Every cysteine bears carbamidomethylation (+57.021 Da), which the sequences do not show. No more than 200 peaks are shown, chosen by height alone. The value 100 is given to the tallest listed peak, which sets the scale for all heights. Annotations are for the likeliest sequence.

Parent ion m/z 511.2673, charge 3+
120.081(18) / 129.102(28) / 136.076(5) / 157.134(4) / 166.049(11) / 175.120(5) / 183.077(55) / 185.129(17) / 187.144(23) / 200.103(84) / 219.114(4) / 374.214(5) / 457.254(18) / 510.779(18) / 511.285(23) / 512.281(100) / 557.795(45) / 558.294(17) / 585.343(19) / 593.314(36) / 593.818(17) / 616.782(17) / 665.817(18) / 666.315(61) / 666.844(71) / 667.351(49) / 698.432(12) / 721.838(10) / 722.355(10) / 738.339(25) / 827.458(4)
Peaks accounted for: 175.120 (y1 +R), 457.254 (y4 +ANP), 585.343 (y5 +K), 698.432 (y6 +L), 827.458 (y7 +E), 557.795 (y10++ +SEA), 593.314 (y11++ +A), 666.844 (y12++ +F), 200.103 (b2 +AQ), 722.355 (y13-NH3++), 183.077 (b2-NH3), 219.114 (int FA), 120.081 (immonium F), 558.294 (y10++ 13C), 593.818 (y11++ 13C), 667.351 (y12++ 13C)
Ranked matches:
1. AQFASEAELKANPR (99%)
Calculated mass: 1530.7791 Da
Mass error: +0.7 ppm
Intensity explained: 56%
Bonds covered: 8 of 13

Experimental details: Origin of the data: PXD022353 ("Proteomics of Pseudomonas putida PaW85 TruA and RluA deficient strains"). Species: Pseudomonas putida KT2440. Recorded for this sample: strain: PaW85 (KT2440 isogenic); material: whole cells; genotype: truA deletion; medium: M9 glucose + casamino acids; time: mid-log phase. Proteolysis was carried out with trypsin. Measured on LTQ Orbitrap XL.